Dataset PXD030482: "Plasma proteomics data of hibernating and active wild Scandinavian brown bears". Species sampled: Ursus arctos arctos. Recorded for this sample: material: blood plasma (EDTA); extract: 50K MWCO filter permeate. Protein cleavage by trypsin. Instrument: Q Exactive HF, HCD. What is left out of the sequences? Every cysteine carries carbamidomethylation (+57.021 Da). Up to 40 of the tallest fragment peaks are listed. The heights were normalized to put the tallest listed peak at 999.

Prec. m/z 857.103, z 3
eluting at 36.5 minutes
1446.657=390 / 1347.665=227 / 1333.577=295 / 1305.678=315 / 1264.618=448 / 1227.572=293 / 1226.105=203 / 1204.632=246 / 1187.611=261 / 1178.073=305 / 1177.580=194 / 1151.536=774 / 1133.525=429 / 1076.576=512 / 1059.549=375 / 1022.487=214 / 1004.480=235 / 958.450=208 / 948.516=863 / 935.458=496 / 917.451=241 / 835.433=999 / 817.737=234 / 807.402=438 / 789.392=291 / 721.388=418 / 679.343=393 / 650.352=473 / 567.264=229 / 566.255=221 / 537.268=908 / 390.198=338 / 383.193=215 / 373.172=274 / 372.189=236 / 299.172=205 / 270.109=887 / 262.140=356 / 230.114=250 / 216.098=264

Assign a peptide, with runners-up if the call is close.
EAVEHLQQSELTQQLNALFQDK - 99%

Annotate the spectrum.
y7 835.433 | y4 537.268 | y8 948.516 | b10 1151.536 | y9 1076.576 | b8 935.458 | y5 650.352 | b11 1264.618 | b7 807.402 | b10-H2O 1133.525 | y6 721.388 | b6 679.343 | y9-NH3 1059.549 | y2 262.140 | y3 390.198 | y11 1305.678 | b7-H2O 789.392 | y3-NH3 373.172 | int. QS 216.098 | y10-NH3 1187.611 | int. TQ 230.114 | y10 1204.632 | b8-H2O 917.451 | y3-H2O 372.189 | b9-H2O 1004.480 | b10-H2O^2 567.264 | b12-H2O 1347.665 | b5 566.255 | b9 1022.487 | int. LNA 299.172

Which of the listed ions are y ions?
y2, y3, y4, y5, y6, y7, y8, y9, y10 and y11.

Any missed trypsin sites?
There are none.